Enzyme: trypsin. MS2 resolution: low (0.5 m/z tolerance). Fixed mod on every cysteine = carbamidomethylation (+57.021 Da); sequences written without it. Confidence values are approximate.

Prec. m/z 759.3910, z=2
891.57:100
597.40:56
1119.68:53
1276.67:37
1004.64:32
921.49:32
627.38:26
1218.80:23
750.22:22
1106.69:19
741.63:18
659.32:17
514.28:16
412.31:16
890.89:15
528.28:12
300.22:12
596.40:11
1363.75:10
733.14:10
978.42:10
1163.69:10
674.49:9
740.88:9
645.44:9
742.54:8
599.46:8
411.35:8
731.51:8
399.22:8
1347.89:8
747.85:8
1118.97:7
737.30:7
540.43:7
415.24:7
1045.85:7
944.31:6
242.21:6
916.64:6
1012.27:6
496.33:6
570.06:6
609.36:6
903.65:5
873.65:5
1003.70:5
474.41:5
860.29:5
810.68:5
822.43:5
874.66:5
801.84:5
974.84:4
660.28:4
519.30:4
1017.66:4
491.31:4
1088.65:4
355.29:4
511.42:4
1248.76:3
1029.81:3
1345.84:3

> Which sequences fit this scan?
VAEVDIMYGQGISK[Label:13C(6)15N(2)]
Assignment confidence: 99%
Also possible: none in contention

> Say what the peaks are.
242.21 = y2+, 300.22 = b3+, 355.29 = y3+, 399.22 = b4+, 412.31 = y4+, 496.33 = b5-H2O+, 514.28 = b5+, 540.43 = y5+, 597.40 = y6+, 599.46 = a6+, 609.36 = b6-H2O+, 627.38 = b6+, 674.49 = y12++, 750.22 = precursor-H2O++, 891.57 = y8+, 921.49 = b8+, 978.42 = b9+, 1004.64 = y9+, 1088.65 = b10-H2O+, 1106.69 = b10+, 1119.68 = y10+, 1163.69 = b11+, 1218.80 = y11+, 1248.76 = a12+, 1276.67 = b12+, 1345.84 = b13-H2O+, 1363.75 = b13+